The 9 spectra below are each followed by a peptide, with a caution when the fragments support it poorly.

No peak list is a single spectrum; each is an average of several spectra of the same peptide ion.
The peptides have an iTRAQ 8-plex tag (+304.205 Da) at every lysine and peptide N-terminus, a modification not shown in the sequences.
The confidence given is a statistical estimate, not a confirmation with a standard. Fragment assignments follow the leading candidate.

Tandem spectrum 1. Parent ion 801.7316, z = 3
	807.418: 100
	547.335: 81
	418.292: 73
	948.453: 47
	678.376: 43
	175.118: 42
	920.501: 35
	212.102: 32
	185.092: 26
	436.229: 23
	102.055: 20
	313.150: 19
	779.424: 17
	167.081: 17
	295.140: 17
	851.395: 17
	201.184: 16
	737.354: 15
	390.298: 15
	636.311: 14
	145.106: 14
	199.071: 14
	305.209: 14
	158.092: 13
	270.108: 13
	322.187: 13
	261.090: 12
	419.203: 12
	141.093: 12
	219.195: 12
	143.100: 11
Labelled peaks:
immonium E	102.055
y_1-NH3+	158.092
y_1+	175.118
int PN	212.102
int EM	261.090
int TPN-H2O	295.140
cleaved tag	305.209
int TPN	313.150
y_2+	322.187
a_1+	390.298
b_1+	418.292
y_3-NH3+	419.203
y_3+	436.229
b_2+	547.335
y_5+	636.311
b_3+	678.376
y_6+	737.354
a_4+	779.424
b_4+	807.418
y_7+	851.395
b_5+	920.501
y_8+	948.453
Top hit: IEMELFADTTPNTAENFR
Certainty: 0.99
Could also be: -

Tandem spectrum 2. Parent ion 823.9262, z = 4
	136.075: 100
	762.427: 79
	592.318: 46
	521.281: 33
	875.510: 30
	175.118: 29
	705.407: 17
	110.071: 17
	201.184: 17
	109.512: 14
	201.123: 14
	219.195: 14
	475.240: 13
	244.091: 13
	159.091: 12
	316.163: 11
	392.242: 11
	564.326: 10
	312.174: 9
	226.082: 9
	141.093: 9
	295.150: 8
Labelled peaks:
immonium H	110.071
immonium Y	136.075
y_1+	175.118
int NE-H2O	226.082
int NE	244.091
y_2-NH3+	295.150
y_2+	312.174
int PFA	316.163
b_1+	392.242
y_3+	475.240
b_2+	521.281
a_3+	564.326
b_3+	592.318
b_4+	705.407
b_5+	762.427
b_6+	875.510
Top hit: SEALGLFYLDLQNELYESPFAIYHR
Certainty: 0.90
Could also be: -

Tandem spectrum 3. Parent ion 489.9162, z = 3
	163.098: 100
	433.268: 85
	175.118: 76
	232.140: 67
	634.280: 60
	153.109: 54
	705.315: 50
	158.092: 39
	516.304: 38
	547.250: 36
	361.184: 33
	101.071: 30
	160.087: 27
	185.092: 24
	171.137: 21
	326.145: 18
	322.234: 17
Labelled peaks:
immonium Q	101.071
y_1-NH3+	158.092
y_1+	175.118
y_2+	232.140
y_3+	361.184
b_1+	433.268
b_2-H2O+	516.304
y_5+	547.250
y_6+	634.280
y_7+	705.315
Top hit: QTTQASGEEGR
Certainty: 0.99
Could also be: -

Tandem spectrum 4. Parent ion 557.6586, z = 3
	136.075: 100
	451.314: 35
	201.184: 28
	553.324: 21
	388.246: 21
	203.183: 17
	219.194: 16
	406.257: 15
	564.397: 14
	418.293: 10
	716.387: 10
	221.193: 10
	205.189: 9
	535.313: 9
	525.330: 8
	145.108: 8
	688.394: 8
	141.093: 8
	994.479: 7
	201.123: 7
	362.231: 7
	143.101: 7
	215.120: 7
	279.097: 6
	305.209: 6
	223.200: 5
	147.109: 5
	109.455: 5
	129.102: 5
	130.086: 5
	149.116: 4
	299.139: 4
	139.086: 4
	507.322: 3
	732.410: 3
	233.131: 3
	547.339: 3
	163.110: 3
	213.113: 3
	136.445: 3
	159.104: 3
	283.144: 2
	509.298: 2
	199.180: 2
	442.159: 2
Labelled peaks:
immonium Y	136.075
int YD	279.097
cleaved tag	305.209
y_4-NH3++	388.246
b_1+	406.257
int YYD	442.159
y_1+	451.314
a_2+	525.330
b_2-H2O+	535.313
b_2+	553.324
y_2+	564.397
a_3+	688.394
b_3+	716.387
b_5+	994.479
Top hit: TFYYDILK
Certainty: 0.99
Could also be: -

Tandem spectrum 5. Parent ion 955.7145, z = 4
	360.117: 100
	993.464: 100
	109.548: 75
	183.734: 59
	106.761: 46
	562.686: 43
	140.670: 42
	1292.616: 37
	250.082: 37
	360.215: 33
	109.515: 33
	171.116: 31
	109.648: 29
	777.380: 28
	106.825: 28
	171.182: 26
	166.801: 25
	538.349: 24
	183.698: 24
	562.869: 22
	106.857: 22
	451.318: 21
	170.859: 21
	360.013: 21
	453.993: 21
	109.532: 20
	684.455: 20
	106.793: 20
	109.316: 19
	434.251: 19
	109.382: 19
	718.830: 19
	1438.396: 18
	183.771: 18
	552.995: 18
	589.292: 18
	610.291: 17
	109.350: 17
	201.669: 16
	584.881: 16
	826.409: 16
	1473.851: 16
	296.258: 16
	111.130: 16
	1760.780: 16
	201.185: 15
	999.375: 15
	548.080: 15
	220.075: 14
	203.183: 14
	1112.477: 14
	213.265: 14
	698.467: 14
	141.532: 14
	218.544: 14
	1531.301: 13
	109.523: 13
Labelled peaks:
b_1+	434.251
y_1+	451.318
y_2+	538.349
b_4+	777.380
b_6+	993.464
b_9+	1292.616
Top hit: EVEDSELADVAAVSAGNNDEIGNM[+15.9949]IAEAM[+15.9949]SK
Certainty: 0.60
Could also be: -

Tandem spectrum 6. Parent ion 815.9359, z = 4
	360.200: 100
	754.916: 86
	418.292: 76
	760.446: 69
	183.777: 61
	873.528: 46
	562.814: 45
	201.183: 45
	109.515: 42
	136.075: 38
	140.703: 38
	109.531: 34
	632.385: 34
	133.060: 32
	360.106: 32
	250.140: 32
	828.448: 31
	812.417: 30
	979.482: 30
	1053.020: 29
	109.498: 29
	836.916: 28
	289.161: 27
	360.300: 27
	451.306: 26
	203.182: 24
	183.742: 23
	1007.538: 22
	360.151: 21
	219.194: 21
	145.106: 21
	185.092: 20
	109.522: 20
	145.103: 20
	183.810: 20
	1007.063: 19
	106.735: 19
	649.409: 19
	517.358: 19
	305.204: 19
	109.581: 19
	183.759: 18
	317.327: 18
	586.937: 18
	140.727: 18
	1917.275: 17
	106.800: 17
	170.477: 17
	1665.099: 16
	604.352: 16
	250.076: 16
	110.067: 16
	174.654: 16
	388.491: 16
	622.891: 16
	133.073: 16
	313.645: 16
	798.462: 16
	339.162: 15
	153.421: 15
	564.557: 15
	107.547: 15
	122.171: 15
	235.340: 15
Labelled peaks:
y_2+	289.161
b_1+	418.292
b_2+	517.358
b_3+	632.385
b_4+	760.446
y_7+	812.417
y_15++	836.916
b_5+	873.528
y_18++	979.482
y_19++	1053.020
Top hit: LVDQLPSVFGEVGQGVSEFRPSPLENR
Certainty: 0.90
Could also be: -

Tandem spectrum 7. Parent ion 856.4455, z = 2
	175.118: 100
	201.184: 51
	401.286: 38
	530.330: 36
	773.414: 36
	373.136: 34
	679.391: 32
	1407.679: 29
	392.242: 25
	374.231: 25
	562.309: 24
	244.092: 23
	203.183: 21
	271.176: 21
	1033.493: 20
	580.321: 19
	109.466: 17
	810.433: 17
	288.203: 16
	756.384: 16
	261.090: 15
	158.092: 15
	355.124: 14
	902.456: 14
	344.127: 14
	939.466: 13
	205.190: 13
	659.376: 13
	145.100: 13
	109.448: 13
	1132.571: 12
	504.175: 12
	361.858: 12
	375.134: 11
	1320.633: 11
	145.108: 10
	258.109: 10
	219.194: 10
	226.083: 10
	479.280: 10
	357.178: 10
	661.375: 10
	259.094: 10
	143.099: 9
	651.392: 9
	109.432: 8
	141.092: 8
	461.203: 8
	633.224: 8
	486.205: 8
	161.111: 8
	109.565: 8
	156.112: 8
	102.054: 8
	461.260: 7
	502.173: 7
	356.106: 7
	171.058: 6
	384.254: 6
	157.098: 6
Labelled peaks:
immonium E	102.054
y_1-NH3+	158.092
y_1+	175.118
int EN-H2O	226.083
int EN	244.092
int EE	259.094
int ME	261.090
y_2-NH3+	271.176
y_2+	288.203
int ENE-H2O	355.124
int ENE	373.136
int MEN	375.134
y_3-NH3+	384.254
b_1+	392.242
y_3+	401.286
int TVME	461.203
b_2-H2O+	461.260
b_2+	479.280
int ENEE	502.173
int MENE	504.175
y_4+	530.330
b_3-H2O+	562.309
b_3+	580.321
a_4+	651.392
y_5+	659.376
b_4-H2O+	661.375
b_4+	679.391
y_6-NH3+	756.384
y_6+	773.414
b_5+	810.433
y_7+	902.456
b_6+	939.466
y_8+	1033.493
y_9+	1132.571
y_11+	1320.633
b_10-NH3+	1407.679
Top hit: SSTVMENEEILR
Certainty: 0.99
Could also be: -

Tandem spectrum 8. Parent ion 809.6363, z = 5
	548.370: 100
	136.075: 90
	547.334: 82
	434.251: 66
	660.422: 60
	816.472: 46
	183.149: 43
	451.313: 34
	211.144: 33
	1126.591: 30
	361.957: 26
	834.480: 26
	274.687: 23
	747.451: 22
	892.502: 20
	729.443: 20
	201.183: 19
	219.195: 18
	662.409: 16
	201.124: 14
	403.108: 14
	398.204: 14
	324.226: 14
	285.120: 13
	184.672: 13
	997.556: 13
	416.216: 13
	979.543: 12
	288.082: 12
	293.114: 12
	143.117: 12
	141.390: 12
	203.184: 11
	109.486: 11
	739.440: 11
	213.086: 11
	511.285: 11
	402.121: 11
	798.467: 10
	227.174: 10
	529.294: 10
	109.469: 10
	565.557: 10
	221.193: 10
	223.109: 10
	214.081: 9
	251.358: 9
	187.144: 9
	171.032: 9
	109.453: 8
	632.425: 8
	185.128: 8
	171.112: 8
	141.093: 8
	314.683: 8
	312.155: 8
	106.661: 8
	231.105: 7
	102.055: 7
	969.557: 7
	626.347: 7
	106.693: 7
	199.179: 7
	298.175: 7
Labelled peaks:
immonium E	102.055
immonium Y	136.075
int AV-CO	143.117
int AV	171.112
int IP-CO	183.149
int AL	185.128
int LL-CO	199.179
int LS	201.124
int IP	211.144
int LL	227.174
y_2++	274.687
int GDD	288.082
int YE	293.114
int IPI	324.226
int NGDD	402.121
b_1+	434.251
y_1+	451.313
b_2+	547.334
y_2+	548.370
a_3+	632.425
b_3+	660.422
y_3+	662.409
b_4-H2O+	729.443
b_4+	747.451
y_12++	816.472
b_5+	834.480
y_5+	892.502
a_6+	969.557
b_6-H2O+	979.543
b_6+	997.556
b_7+	1126.591
Top hit: ELLSSYEFNGDDIPIISGSALLAVETLTENPK
Certainty: 0.90
Could also be: -

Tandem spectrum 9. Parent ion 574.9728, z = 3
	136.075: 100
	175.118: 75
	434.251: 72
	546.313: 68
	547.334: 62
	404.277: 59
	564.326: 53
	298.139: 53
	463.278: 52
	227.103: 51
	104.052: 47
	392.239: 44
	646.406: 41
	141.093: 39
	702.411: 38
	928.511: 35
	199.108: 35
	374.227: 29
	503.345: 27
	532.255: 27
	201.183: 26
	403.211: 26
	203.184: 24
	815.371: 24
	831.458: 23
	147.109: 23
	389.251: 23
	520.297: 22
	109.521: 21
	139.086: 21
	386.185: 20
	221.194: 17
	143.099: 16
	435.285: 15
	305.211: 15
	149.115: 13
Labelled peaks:
immonium M	104.052
immonium Y	136.075
y_1+	175.118
cleaved tag	305.211
y_3-NH3+	386.185
y_3+	403.211
b_1+	434.251
y_4+	532.255
b_2+	547.334
b_3+	646.406
y_7+	815.371
Top hit: ELVVYPADEPMR
Certainty: 0.99
Could also be: -

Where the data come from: The biological material was derived from Arabidopsis thaliana. Precursor fragmentation: HCD.